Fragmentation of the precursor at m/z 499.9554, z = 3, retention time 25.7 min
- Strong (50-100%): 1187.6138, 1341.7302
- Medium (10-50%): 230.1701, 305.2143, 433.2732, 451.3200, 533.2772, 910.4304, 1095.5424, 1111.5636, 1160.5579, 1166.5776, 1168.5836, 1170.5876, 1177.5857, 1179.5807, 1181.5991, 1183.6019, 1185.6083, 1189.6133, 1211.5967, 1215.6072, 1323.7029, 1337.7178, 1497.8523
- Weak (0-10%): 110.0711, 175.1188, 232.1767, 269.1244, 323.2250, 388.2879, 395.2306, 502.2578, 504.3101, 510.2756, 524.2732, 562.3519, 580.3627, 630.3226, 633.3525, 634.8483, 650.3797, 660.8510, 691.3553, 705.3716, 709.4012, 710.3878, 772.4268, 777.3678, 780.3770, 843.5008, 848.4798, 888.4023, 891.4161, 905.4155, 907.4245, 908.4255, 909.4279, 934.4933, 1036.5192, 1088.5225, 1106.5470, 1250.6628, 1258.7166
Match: [TMTpro]-QAEREEK[TMTpro]
Match probability: 90%
Modified residues: a TMTpro tag on the N-terminus and a TMTpro tag on K7; Chemical formula: C51[13C]14H110N14[15N]4O21; Theoretical neutral mass: 1496.8444 Da; Precursor error: -0.0 ppm; Matched intensity: 13%; Bonds covered: 6 of 6; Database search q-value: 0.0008; Protein: Small nuclear ribonucleoprotein-associated protein B (Snrpb, P27048); Location: 58-64; Organism: Mus musculus; Measured neutral mass: 1496.844 Da
Peak assignments:
305.2143 → whole tag
395.2306 → b4^2+
433.2732 → b1
451.3200 → y1
504.3101 → b2
524.2732 → b6^2+
562.3519 → y2-H2O
580.3627 → y2
633.3525 → b3
709.4012 → y3
772.4268 → b4-NH3
848.4798 → y4-NH3
1497.8523 → prec

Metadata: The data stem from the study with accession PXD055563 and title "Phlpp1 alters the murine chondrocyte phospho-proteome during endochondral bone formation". The analysed material came from Mus musculus. Conditions of this sample: material: chondrocytes; extract: total protein (unenriched); fraction: 06. Digestion was done with trypsin. Note that the instrument was Orbitrap Fusion Lumos.